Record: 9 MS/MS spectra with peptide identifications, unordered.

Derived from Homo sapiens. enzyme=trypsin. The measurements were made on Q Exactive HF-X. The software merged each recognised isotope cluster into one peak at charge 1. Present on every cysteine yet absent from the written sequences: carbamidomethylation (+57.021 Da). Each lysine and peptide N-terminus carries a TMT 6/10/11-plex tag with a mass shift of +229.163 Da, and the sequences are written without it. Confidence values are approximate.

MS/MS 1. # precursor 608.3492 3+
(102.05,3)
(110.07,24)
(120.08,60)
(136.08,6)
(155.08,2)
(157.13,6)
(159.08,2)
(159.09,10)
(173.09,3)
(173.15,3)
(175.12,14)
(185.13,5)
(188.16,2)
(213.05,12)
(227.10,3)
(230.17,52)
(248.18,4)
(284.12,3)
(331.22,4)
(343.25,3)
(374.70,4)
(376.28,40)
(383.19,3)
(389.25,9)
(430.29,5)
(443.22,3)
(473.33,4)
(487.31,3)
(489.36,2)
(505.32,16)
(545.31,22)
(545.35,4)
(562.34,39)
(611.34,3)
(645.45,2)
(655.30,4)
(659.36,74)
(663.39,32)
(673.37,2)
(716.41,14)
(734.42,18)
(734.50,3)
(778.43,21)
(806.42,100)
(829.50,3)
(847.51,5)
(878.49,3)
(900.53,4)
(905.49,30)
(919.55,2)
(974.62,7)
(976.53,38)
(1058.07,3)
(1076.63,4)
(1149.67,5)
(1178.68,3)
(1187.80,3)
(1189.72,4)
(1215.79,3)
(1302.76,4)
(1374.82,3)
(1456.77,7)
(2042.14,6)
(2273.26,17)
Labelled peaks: y1 +K at 376.28, y2 +E at 505.32, y3 +G at 562.34, y4 +T at 663.39, y5 +A at 734.42, y6 +L at 847.51, b1 +T at 331.22, b2 +V at 430.29, b3 +D at 545.31, b4 +N at 659.36, b5 +F at 806.42, b6 +V at 905.49, b7 +A at 976.53, y2-H2O at 487.31, y5-H2O at 716.41, y6-H2O at 829.50, y7-H2O at 900.53, a5 at 778.43, internal AT-H2O at 155.08, internal AL-CO at 157.13, internal TG at 159.08, internal AT at 173.09, internal AL at 185.13, E immonium at 102.05, F immonium at 120.08, tag ion at 230.17
What it could be:
- TVDNFVALATGEK (prob. 99%)

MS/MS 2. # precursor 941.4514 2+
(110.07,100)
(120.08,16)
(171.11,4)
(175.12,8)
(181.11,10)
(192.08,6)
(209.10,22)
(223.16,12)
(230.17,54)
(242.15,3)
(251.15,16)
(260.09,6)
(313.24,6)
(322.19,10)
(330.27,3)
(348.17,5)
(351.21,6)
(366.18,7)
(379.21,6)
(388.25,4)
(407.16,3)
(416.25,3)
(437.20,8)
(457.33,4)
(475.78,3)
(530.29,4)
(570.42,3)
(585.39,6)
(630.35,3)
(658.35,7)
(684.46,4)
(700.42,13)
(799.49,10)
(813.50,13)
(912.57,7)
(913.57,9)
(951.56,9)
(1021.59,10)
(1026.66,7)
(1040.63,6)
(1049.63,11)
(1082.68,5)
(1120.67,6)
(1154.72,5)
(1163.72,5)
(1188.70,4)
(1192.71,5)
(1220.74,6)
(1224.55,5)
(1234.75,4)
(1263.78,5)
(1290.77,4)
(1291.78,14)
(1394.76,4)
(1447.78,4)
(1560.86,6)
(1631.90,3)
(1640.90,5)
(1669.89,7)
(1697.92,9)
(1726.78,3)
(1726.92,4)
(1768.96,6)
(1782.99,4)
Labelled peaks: y1 +R at 175.12, y3 +MM at 437.20, y9 at 1224.55, b1 +W at 416.25, b2 +N at 530.29, b3 +Q at 658.35, a1 at 388.25, a3 at 630.35, F immonium at 120.08, tag ion at 230.17
What it could be:
- WNQPWLEFDMMR (prob. 90%)

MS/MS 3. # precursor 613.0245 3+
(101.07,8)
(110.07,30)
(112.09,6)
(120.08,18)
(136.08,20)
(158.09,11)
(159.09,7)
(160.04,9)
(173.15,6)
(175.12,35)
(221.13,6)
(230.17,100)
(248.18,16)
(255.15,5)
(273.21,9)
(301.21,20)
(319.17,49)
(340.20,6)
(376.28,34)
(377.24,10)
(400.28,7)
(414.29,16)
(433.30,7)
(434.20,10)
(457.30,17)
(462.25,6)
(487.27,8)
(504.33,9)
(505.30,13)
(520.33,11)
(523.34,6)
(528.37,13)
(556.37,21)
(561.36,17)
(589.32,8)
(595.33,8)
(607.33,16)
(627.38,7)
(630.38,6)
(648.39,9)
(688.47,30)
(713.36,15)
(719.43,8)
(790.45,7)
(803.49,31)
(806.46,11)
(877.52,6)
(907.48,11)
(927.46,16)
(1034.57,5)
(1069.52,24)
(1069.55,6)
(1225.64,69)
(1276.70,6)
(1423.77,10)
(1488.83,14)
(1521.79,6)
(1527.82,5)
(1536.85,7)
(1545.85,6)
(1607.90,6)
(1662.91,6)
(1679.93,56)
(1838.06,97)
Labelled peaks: y1 +R at 175.12, y4 +KVG at 688.47, y5 +D at 803.49, y10 at 1276.70, y11 +F at 1423.77, y12 +I at 1536.85, b1 +A at 301.21, b2 +I at 414.29, b3 +F at 561.36, b4 +S at 648.39, b5 +A at 719.43, b6 +S at 806.46, b8 +ID at 1034.57, y1-NH3 at 158.09, b4-H2O at 630.38, a1 at 273.21, R-NH3 immonium at 112.09, F immonium at 120.08, tag ion at 230.17
What it could be:
- AIFSASIDDKVGR (prob. 99%)

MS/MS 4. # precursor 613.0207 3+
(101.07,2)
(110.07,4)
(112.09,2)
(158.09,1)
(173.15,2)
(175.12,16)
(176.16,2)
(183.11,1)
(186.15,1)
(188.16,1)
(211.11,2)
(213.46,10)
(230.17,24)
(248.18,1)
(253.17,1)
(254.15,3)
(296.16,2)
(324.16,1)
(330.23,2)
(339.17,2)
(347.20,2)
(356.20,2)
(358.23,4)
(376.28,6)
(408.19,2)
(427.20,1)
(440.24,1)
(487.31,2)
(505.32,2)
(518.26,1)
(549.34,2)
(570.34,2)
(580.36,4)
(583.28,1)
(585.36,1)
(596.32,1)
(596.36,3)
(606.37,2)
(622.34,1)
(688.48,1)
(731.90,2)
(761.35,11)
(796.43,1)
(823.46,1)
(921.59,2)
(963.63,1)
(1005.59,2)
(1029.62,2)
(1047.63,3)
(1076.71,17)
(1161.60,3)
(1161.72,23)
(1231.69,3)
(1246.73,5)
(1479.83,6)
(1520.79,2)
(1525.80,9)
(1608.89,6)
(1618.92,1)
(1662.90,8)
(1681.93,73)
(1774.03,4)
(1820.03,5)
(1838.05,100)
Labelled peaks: y1 +K at 376.28, y2 +E at 505.32, y2^2+ at 253.17, y3 +T at 606.37, y4 +K at 963.63, y5 +L at 1076.71, y8 +CQD at 1479.83, b1 +Q at 358.23, b2 +C at 518.26, b4 +QD at 761.35, b6 +LK at 1231.69, y2-H2O at 487.31, y8-NH3^2+ at 731.90, a1 at 330.23, Q immonium at 101.07, tag ion at 230.17
What it could be:
- QCQDLKTEK (prob. 99%)

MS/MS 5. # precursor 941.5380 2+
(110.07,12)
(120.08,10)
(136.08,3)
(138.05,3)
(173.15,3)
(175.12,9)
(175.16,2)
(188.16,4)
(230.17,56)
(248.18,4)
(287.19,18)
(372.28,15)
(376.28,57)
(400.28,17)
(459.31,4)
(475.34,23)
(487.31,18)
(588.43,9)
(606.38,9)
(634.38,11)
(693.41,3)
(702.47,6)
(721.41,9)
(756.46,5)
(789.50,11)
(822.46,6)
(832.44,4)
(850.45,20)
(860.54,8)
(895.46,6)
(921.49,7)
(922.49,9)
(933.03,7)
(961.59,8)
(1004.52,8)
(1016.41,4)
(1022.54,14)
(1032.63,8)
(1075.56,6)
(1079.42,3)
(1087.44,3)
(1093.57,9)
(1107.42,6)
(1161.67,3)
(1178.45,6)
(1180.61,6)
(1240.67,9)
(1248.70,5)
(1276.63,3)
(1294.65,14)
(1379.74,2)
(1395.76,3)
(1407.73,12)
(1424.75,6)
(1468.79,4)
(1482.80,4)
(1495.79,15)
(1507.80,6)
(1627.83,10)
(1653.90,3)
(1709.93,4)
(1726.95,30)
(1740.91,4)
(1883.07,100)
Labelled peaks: y1 +K at 376.28, y2 +V at 475.34, y3 +L at 588.43, y4 +N at 702.47, y5 +S at 789.50, y6 +A at 860.54, y7 +T at 961.59, y8 +A at 1032.63, y9 +E at 1161.67, y10 +S at 1248.70, y11 +F at 1395.76, y12 +S at 1482.80, b1 +G at 287.19, b2 +L at 400.28, b3 +S at 487.31, b4 +F at 634.38, b5 +S at 721.41, b6 +E at 850.45, b7 +A at 921.49, b8 +T at 1022.54, b9 +A at 1093.57, b10 +S at 1180.61, b11 +N at 1294.65, b12 +L at 1407.73, b6-H2O at 832.44, b8-H2O at 1004.52, b9-H2O at 1075.56, b11-H2O at 1276.63, a2 at 372.28, a3 at 459.31, a4 at 606.38, a5 at 693.41, a6 at 822.46, a12 at 1379.74, F immonium at 120.08, tag ion at 230.17
What it could be:
- GLSFSEATASNLVK (prob. 99%)

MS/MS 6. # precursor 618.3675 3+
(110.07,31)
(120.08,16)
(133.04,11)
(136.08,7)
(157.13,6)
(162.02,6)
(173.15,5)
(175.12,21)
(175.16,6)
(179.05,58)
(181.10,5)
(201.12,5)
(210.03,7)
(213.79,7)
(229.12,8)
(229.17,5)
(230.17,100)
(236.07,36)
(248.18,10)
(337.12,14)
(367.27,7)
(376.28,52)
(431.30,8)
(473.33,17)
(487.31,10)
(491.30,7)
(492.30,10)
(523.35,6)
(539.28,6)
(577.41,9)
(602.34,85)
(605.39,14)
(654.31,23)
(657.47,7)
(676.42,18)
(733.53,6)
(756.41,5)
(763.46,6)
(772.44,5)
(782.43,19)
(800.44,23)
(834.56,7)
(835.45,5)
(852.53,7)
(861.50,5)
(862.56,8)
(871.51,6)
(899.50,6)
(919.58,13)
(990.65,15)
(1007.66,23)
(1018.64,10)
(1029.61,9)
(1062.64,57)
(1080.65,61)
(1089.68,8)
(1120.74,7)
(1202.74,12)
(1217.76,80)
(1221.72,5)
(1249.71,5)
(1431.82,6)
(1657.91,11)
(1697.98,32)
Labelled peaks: y1 +K at 376.28, y2 +D at 491.30, y5 +ACL at 835.45, b3 +KFQ at 862.56, b4 +G at 919.58, b5 +V at 1018.64, b6 +A at 1089.68, b7 +C at 1249.71, a3 at 834.56, a5 at 990.65, a7 at 1221.72, F immonium at 120.08, C(cam) immonium at 133.04, tag ion at 230.17
What it could be:
- KFQGVACLDK (prob. 90%)

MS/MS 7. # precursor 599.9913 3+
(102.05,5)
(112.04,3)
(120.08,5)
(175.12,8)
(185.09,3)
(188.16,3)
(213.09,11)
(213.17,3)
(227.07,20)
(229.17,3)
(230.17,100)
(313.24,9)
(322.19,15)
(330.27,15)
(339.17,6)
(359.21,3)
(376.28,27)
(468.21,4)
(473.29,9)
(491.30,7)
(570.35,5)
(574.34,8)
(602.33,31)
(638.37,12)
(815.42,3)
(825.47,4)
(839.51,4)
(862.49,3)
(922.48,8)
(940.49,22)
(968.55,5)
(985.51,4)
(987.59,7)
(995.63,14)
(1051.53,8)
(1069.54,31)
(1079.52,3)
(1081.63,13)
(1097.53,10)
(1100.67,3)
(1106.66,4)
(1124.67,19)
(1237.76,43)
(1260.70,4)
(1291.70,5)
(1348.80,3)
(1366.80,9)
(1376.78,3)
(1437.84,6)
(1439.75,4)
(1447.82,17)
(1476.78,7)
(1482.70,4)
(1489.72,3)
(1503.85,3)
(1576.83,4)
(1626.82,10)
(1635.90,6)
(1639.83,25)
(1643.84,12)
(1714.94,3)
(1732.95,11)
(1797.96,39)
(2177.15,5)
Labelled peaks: y1 +R at 175.12, y2 +F at 322.19, y10 at 1439.75, b1 +E at 359.21, b5 at 987.59, b6 +I at 1100.67, b7 +C at 1260.70, b9 +SE at 1476.78, a3 at 473.29, precursor at 1797.96, E immonium at 102.05, F immonium at 120.08, tag ion at 230.17
What it could be:
- EAAKEICSEFR (prob. 90%)

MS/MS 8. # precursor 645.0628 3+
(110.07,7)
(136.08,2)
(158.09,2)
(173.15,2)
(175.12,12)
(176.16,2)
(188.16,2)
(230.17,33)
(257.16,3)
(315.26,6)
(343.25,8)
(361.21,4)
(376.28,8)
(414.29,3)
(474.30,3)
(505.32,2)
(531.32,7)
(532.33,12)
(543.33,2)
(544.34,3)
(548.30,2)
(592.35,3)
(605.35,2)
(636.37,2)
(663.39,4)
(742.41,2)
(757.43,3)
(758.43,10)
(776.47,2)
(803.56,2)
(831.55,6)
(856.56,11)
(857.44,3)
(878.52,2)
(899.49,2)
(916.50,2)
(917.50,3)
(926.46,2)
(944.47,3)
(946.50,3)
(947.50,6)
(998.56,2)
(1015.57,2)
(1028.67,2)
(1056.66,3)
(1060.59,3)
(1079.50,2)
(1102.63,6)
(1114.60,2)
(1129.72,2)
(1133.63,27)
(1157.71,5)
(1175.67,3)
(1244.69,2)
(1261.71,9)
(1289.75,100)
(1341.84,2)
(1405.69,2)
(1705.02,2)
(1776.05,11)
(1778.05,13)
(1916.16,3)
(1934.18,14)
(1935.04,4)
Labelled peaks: y1 +K at 376.28, y2 +E at 505.32, y3 +S at 592.35, y4 +A at 663.39, y5 +L at 776.47, y8 +PQT at 1102.63, b1 +M at 361.21, b2 +I at 474.30, b3 +K at 831.55, b5 +PQ at 1056.66, b6 +T at 1157.71, b8 +LA at 1341.84, a3 at 803.56, a5 at 1028.67, a6 at 1129.72, tag ion at 230.17
What it could be:
- MIKPQTLASEK (prob. 90%)

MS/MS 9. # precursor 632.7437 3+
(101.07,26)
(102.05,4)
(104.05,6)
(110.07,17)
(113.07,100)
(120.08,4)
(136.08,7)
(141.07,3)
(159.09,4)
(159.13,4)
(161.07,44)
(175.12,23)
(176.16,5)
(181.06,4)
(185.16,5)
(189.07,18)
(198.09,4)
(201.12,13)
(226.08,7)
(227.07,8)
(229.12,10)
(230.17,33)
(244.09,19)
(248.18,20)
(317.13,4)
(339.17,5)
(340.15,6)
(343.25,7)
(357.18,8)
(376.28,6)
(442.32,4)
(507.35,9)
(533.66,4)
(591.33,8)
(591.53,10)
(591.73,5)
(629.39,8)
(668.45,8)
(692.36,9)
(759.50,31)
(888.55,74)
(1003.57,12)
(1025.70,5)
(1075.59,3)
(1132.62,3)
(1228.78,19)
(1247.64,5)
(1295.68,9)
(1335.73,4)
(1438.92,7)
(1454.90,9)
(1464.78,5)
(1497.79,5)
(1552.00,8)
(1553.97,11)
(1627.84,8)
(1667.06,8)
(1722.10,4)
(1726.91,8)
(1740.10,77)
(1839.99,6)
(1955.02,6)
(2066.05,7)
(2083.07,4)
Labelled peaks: y1 +R at 175.12, y6 at 668.45, y7 +K at 1025.70, y11 at 1454.90, y12 +V at 1553.97, b1 +L at 343.25, b2 +V at 442.32, b7 at 1228.78, b9 +PI at 1438.92, b10 +I at 1552.00, b12 +IG at 1722.10, W immonium at 159.09, tag ion at 230.17
What it could be:
- LVSGWVKPIIIGR (prob. 90%)